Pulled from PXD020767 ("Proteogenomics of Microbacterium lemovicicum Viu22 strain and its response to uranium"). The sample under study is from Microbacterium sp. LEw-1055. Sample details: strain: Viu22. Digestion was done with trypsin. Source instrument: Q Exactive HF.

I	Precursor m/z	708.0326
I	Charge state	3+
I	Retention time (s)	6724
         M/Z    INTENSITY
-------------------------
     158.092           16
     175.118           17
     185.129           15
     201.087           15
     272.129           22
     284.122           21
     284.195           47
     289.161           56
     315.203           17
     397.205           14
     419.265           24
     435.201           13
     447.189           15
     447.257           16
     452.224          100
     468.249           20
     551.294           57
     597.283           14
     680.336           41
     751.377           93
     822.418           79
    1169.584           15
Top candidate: LGLYPADLAEGSIAAEVYGGR
How sure: secure
Modified residues: none
Formula: C95H148N24O31
Intensity explained: 95%
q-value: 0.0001
Measured neutral mass: 2121.076 Da
Labelled peaks:
m/z 158.092: y1-NH3
m/z 175.118: y1
m/z 185.129: LA internal
m/z 201.087: AE internal
m/z 284.122: PAD internal
m/z 284.195: b3
m/z 289.161: y3
m/z 397.205: PADL internal
m/z 419.265: a4
m/z 435.201: y4-NH3
m/z 447.189: YPAD internal
m/z 447.257: b4
m/z 452.224: y4
m/z 468.249: y9^2
m/z 551.294: y5
m/z 597.283: PADLAE internal
m/z 680.336: y6
m/z 751.377: y7
m/z 822.418: y8
m/z 1169.584: b12-H2O